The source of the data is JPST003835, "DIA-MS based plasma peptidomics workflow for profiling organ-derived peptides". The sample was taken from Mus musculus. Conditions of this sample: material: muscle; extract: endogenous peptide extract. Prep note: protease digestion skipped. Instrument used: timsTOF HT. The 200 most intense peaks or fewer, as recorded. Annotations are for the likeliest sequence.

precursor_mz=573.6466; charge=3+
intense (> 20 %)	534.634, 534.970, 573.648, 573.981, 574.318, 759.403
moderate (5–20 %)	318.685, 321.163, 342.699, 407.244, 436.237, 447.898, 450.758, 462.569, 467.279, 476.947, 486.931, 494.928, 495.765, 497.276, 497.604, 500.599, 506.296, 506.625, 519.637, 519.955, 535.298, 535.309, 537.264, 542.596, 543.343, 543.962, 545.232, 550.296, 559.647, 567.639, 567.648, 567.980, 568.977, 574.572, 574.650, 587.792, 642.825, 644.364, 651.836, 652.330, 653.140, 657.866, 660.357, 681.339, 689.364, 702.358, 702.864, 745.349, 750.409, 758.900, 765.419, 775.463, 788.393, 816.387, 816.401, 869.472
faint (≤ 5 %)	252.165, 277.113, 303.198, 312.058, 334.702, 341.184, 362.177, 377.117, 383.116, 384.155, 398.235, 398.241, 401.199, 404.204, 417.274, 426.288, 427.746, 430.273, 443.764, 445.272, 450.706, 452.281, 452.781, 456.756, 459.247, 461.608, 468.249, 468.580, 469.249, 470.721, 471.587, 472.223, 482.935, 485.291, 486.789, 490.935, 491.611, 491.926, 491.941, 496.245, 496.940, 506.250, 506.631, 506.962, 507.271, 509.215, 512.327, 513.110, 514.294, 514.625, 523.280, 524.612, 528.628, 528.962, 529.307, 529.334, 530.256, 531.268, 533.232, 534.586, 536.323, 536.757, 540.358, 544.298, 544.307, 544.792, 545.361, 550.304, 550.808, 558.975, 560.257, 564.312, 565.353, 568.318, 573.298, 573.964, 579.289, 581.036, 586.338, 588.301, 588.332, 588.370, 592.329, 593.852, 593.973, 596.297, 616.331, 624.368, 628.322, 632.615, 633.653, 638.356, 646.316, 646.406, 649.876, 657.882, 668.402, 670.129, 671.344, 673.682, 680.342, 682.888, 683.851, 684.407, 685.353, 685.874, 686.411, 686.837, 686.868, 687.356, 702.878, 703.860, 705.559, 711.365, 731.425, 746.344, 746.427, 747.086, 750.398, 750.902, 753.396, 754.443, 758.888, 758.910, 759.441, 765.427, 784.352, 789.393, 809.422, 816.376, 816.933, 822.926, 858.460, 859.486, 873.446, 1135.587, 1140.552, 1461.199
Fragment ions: 417.274 -> y4+, 545.361 -> y5+ +K, 646.406 -> y6+ +T, 775.463 -> y7+ +E, 452.281 -> y8++ +K, 506.296 -> y14+++, 545.232 -> b5+, 745.349 -> b7+ +LS, 816.387 -> b8+ +A, 537.264 -> b10++ +KE, 587.792 -> b11++ +T, 651.836 -> b12++ +K, 702.358 -> b13++ +T, 758.900 -> b14++ +L, 443.764 -> y8-NH3++, 642.825 -> b12-H2O++, 750.398 -> b14-NH3++, 788.393 -> a8+, 567.648 -> parent-H2O+++, 573.648 -> parent+++, 452.781 -> y8++ isotope, 506.631 -> y14+++ isotope, 506.962 -> y14+++ 2nd isotope, 567.980 -> parent-H2O+++ isotope, 568.318 -> parent-H2O+++ 2nd isotope, 573.981 -> parent+++ isotope, 574.318 -> parent+++ 2nd isotope, 574.650 -> parent+++ 3rd isotope, 702.864 -> b13++ isotope, 750.902 -> b14-NH3++ isotope, 789.393 -> a8+ isotope
Proposed peptides:
1. SDARDLSAKETKTLLA	almost certain
Calculated monoisotopic mass: 1717.9210 Da; Precursor mass error: -1.8 ppm; Cleavages seen: 10 of 15; Protein: Parvalbumin alpha (Pvalb, P32848); Location: 73-88; Order not shown by the fragments: S1-D2, A3-D5, L6-S7, L15-A16